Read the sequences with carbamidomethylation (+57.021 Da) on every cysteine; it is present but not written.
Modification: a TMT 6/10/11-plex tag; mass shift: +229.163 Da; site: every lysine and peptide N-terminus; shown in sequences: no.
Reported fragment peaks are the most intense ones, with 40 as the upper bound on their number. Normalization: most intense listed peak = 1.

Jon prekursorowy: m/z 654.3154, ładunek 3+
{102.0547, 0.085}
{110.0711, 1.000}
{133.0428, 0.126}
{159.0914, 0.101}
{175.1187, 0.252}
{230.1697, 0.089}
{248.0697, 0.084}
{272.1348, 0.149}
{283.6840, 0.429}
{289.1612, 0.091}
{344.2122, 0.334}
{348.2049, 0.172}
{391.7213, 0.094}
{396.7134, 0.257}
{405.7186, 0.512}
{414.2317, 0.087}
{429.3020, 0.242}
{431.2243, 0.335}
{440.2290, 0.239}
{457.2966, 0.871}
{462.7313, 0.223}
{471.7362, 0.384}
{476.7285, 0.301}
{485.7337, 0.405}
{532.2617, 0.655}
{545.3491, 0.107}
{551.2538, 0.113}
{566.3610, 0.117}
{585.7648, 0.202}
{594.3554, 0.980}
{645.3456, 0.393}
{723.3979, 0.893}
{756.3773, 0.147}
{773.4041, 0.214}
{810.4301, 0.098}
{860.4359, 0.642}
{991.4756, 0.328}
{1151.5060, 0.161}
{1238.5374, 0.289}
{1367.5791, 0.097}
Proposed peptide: NIHESCMSQIGWNR (prob. 99%)
Modifications: only the fixed ones
Theoretical neutral mass: 1959.9246 Da
Matched intensity: 83%
Bond coverage: 12 of 13
Protein: Glucose-6-phosphate 1-dehydrogenase (G6PD, P11413)
Position in protein: 153-166
Peak labels:
mz,ion
175.1187,y1
289.1612,y2
532.2617,y4
645.3456,y5
773.4041,y6
860.4359,y7
991.4756,y8
1151.5060,y9
1238.5374,y10
1367.5791,y11
344.2122,b1
457.2966,b2
594.3554,b3
723.3979,b4
810.4301,b5
405.7186,b5^2+
485.7337,b6^2+
551.2538,b7^2+
272.1348,y2-NH3
756.3773,y6-NH3
396.7134,b5-H2O^2+
476.7285,b6-H2O^2+
585.7648,b8-H2O^2+
429.3020,a2
566.3610,a3
248.0697,int(SC)
102.0547,immonium E
110.0711,immonium H
133.0428,immonium C(cam)
159.0914,immonium W
230.1697,cleaved tag

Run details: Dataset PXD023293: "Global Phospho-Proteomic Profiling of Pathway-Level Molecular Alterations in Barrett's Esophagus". The sample was taken from Homo sapiens. Conditions of this sample: material: esophageal biopsy; multiplexed: Barrett's esophagus, paired adjacent normal and non-Barrett's control biopsies. Digestion was done with trypsin. The measurements were made on Q Exactive HF-X. Fragment m/z values are singly charged equivalents where a charge could be assigned, and as recorded otherwise.